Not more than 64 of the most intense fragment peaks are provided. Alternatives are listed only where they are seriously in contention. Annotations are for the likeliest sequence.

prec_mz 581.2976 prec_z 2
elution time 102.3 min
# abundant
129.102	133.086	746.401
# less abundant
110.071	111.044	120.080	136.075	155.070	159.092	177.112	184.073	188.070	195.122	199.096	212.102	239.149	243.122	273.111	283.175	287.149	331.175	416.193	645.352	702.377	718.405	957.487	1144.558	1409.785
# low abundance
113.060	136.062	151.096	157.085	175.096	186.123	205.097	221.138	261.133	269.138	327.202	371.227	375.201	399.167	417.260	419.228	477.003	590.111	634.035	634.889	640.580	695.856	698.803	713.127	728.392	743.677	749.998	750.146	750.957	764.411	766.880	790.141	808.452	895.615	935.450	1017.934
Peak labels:
imm. F	120.080
imm. W	159.092
y_1	205.097
y_3-NH3	399.167
y_3	416.193
b_3	417.260
b_5	645.352
a_6	718.405
b_6-H2O	728.392
b_6	746.401
b_8	957.487
Top candidate: RLFPMTPNW - near certain
PTMs: none | Monoisotopic mass: 1160.5801 Da | Precursor error: +0.5 ppm | Cleavages seen: 4 of 8 | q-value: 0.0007 | Protein: Transmembrane protein 41A (TMEM41A, Q96HV5) | Measured neutral mass: 1160.581 Da | Order taken from the database: R1-F3, P4-M5, P7-N8

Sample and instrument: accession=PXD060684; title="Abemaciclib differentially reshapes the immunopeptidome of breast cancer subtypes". The sample was obtained from Homo sapiens. The study examines how the CDK4/6 inhibitor abemaciclib remodels the MHC class I immunopeptidome of breast cancer cells. This dataset covers HR+ CAMA-1 cells treated with abemaciclib or DMSO vehicle, with MHC-I associated peptides analysed by label-free LC-MS/MS. Recorded for this sample: strain: CAMA-1; material: cell line; health: breast adenocarcinoma (HR+); treatment: abemaciclib. Keep in mind that nobody digested this sample with a protease before measuring it. Note that the instrument was LTQ FT.